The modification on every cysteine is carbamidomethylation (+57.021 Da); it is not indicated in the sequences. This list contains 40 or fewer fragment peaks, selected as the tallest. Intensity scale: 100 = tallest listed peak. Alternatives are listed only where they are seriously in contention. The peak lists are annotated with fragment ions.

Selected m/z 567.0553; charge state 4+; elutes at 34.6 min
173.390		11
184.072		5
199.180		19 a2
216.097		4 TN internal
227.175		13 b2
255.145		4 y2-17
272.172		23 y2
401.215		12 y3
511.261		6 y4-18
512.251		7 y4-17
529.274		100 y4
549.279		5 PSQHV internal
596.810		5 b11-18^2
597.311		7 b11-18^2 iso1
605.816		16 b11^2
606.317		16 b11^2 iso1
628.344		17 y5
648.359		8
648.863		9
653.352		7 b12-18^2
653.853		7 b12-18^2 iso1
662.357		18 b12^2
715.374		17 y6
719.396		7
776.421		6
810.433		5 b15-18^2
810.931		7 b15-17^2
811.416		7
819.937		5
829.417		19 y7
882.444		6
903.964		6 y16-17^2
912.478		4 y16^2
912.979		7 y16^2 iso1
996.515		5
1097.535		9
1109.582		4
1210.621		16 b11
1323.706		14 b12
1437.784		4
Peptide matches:
1. ILTNPSQHVYGLINSVQEPR [99%]
Molecular formula: C100H161N29O31; Calculated mass: 2264.1913 Da; Error: +0.3 ppm; Backbone bonds with an ion: 10 of 19; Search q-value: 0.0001; Precursor neutral mass: 2264.192 Da; Order not shown by the fragments: T3-N4, P5-G11, P19-R20

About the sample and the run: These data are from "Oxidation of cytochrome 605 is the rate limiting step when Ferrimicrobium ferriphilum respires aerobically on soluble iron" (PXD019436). The sample comes from Ferrimicrobium acidiphilum DSM 19497. Recorded for this sample: run type: fraction series; strain: DSM 19497; material: cells; fraction: basic reverse phase fraction 04. Digestion of the proteins employed trypsin. The instrument was Orbitrap Fusion, and the fragmentation method was HCD.